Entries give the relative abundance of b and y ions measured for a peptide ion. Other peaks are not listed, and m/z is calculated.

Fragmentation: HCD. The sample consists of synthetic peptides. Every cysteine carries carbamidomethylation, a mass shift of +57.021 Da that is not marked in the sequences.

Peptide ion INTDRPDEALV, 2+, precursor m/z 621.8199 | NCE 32
118.0863; I=100 "y1"
228.1343; I=120 "b2"
231.1703; I=160 "y2"
329.1819; I=10 "b3"
471.2198; I=100 "b8^2+"
506.7383; I=100 "b9^2+"
563.2804; I=10 "b10^2+"
600.3100; I=60 "b5"
799.4308; I=30 "y7"
812.3897; I=110 "b7"
914.4578; I=50 "y8"
941.4323; I=320 "b8"
1012.4694; I=1000 "b9"
1015.5055; I=210 "y9"
1125.5535; I=160 "b10"
1129.5483; I=110 "y10"

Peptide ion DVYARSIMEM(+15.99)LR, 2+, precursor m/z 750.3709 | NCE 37
175.1190; I=1000 "y1"
215.1026; I=466 "b2"
288.2030; I=276 "y2"
378.1660; I=259 "b3"
435.2384; I=52 "y3"
449.2031; I=69 "b4"
468.7340; I=17 "b8^2+"
561.7916; I=34 "y9^2+"
564.2810; I=34 "y4"
605.3042; I=259 "b5"
643.3232; I=69 "y10^2+"
692.3362; I=121 "b6"
692.8574; I=207 "y11^2+"
695.3215; I=69 "y5"
805.4203; I=207 "b7"
808.4056; I=52 "y6"
895.4376; I=121 "y7"
936.4608; I=276 "b8"
1065.5034; I=655 "b9"
1212.5387; I=69 "b10"

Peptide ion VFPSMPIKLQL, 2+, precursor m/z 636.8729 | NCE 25
247.1441; I=90 "b2"
421.7621; I=10 "y7^2+"
501.3395; I=20 "y4"
513.8044; I=1000 "y9^2+"
562.2694; I=20 "b5"
587.3386; I=50 "y10^2+"
711.4763; I=230 "y6"
842.5168; I=50 "y7"
929.5488; I=50 "y8"
1026.6016; I=190 "y9"

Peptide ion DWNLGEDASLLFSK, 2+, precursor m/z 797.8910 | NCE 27
147.1128; I=30 "y1"
234.1448; I=130 "y2"
302.1135; I=420 "b2"
381.2133; I=170 "y3"
416.1565; I=490 "b3"
494.2973; I=100 "y4"
529.2405; I=120 "b4"
586.2620; I=20 "b5"
607.3813; I=40 "y5"
647.3379; I=20 "y12^2+"
694.4134; I=70 "y6"
715.3046; I=20 "b6"
765.4505; I=80 "y7"
880.4775; I=190 "y8"
901.3687; I=10 "b8"
1009.5201; I=130 "y9"
1066.5415; I=1000 "y10"
1179.6256; I=270 "y11"
1214.5688; I=10 "b11"
1293.6685; I=230 "y12"

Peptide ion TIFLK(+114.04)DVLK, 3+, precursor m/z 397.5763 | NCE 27
147.1128; I=390 "y1"
215.1390; I=460 "b2"
260.1969; I=230 "y2"
358.7187; I=30 "y5^2+"
359.2653; I=140 "y3"
362.2074; I=80 "b3"
415.2607; I=150 "y6^2+"
474.2922; I=320 "y4"
475.2915; I=80 "b4"
488.7949; I=540 "y7^2+"
545.3370; I=10 "y8^2+"
716.4301; I=1000 "y5"
717.4294; I=380 "b5"
829.5142; I=340 "y6"
976.5826; I=40 "y7"

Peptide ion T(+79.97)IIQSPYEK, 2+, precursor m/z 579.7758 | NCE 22
147.1128; I=70 "y1"
295.1053; I=100 "b2"
376.1847; I=20 "y6^2+"
408.1894; I=70 "b3"
432.7267; I=520 "y7^2+"
489.2687; I=80 "y8^2+"
536.2715; I=170 "y4"
623.3035; I=610 "y5"
751.3621; I=730 "y6"
864.4462; I=1000 "y7"
977.5302; I=350 "y8"

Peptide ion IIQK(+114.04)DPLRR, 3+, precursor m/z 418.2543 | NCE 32
175.1190; I=400 "y1"
227.1754; I=60 "b2"
271.1821; I=740 "y4^2+"
328.6956; I=30 "y5^2+"
405.2294; I=20 "b6^2+"
449.7645; I=230 "y6^2+"
513.7938; I=1000 "y7^2+"
541.3569; I=530 "y4"
570.3358; I=990 "y8^2+"
656.3839; I=30 "y5"
898.5217; I=10 "y6"